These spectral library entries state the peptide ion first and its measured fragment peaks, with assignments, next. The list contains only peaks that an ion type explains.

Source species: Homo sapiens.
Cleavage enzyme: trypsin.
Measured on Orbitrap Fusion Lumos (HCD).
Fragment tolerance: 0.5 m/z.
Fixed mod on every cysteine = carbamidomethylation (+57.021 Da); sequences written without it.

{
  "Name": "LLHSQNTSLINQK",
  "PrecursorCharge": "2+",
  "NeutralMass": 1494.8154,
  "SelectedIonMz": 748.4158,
  "masses": [129.11, 147.15, 199.14, 257.18, 258.11, 275.19, 346.22, 364.25, 372.18, 389.16, 451.24, 502.27, 626.31, 635.48, 692.01, 739.64, 803.48, 863.43, 881.47, 917.47, 976.51, 977.42, 994.52, 995.52, 1028.51, 1045.53, 1107.62, 1108.60, 1115.55, 1132.60, 1133.61, 1221.65, 1269.68],
  "heights": [73, 90, 95, 76, 170, 99, 106, 500, 140, 397, 83, 129, 190, 999, 113, 222, 79, 96, 154, 143, 168, 89, 213, 142, 74, 140, 201, 76, 96, 576, 250, 85, 115],
  "annotation": ["y1-H2O", "y1", "a2", "y2-H2O", "y2-NH3", "y2", "b3-H2O", "b3", "y3-NH3", "y3", "b4", "y4", "y11-H2O 2+", "y11 2+", "y12 2+", "precursor-H2O 2+", "y7", "b8-H2O", "b8", "y8", "b9-H2O", "b9-H2O isotope", "b9", "b9 isotope", "y9-NH3", "y9", "b10", "b10 isotope", "y10-NH3", "y10", "y10 isotope", "b11", "y11"]
}
Match probability: 99%